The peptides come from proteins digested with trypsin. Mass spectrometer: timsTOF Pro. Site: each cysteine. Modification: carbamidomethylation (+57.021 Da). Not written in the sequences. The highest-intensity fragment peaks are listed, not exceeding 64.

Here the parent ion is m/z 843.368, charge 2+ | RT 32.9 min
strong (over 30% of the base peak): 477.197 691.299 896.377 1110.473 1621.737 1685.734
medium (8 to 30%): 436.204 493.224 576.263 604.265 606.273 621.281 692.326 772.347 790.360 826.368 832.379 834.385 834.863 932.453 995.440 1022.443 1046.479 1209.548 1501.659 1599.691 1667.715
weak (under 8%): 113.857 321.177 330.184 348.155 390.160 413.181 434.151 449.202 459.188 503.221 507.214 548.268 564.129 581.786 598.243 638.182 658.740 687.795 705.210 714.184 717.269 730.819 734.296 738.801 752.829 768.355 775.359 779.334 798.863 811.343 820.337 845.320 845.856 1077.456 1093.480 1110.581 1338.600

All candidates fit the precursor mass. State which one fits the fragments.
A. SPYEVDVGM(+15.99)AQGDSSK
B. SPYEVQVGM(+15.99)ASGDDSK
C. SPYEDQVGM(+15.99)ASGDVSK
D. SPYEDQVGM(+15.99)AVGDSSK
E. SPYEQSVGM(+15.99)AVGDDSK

A, i.e. SPYEVDVGM(+15.99)AQGDSSK.

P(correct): 0.99
Annotation:
321.177  y3
348.155  b3
436.204  y4
449.202  a4
459.188  b4-H2O
477.197  b4
493.224  y5
548.268  a5
576.263  b5
604.265  y6-NH3
621.281  y6
691.299  b6
692.326  y7
772.347  b7-H2O
775.359  y8-CH4SO
790.360  b7
832.379  y9-CH4SO
834.863  precursor-NH3++
896.377  y9
995.440  y10
1046.479  y11-CH4SO
1110.473  y11
1209.548  y12
1338.600  y13
1501.659  y14
1685.734  precursor